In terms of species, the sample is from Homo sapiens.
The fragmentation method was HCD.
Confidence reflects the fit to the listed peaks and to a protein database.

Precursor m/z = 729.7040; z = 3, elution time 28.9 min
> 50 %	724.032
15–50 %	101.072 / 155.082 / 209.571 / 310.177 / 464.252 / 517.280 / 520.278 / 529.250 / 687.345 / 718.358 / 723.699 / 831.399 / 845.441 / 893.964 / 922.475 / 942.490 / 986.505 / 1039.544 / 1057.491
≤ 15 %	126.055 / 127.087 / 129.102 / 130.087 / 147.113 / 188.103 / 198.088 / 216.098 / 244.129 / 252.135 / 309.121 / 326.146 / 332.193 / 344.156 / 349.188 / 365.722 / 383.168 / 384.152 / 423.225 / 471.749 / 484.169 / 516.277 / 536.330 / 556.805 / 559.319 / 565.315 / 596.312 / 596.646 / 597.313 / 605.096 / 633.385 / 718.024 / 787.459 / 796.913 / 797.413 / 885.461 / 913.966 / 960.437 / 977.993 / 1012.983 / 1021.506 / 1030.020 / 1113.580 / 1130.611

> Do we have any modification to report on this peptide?
Negative.

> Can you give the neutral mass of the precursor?
Multiplying (m/z − 1.00728) by 3 gives a neutral mass of 2186.090 Da.

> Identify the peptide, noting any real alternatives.
QSQGPPPRPGKPEGSPSQGGNK (confident, 99%)

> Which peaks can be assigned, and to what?
101.07 is a1+ | 127.09 is GP-CO internal | 129.10 is y1-H2O+ | 130.09 is y1-NH3+ | 147.11 is y1+ | 155.08 is GP internal | 188.10 is y4++ | 198.09 is b2-H2O+ | 216.10 is b2+ | 244.13 is y2-NH3+ | 252.14 is y5++ | 326.15 is b3-H2O+ | 344.16 is b3+ | 349.19 is GPPP internal | 383.17 is b4-H2O+ | 384.15 is b4-NH3+ | 529.25 is y11++ | 536.33 is PRPGK internal | 556.81 is b11-H2O++ | 633.39 is PPRPGK internal | 687.35 is y7+ | 723.70 is parent-H2O+++ | 724.03 is parent-NH3+++ | 796.91 is y16++ | 831.40 is y9+ | 845.44 is y17++ | 885.46 is y18-NH3++ | 893.96 is y18++ | 913.97 is y19-NH3++ | 922.48 is y19++ | 960.44 is y10+ | 977.99 is y20-NH3++ | 986.51 is y20++ | 1021.51 is y21-NH3++ | 1030.02 is y21++ | 1057.49 is y11+ | 1113.58 is b11-NH3+ | 1130.61 is b11+

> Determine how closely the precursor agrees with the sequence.
Error in ppm: +3.3 (calculated m/z 729.7016).

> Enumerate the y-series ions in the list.
y1, y4, y5, y7, y9, y10, y11, y16, y17, y18, y19, y20 and y21.

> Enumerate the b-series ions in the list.
b2, b3 and b11.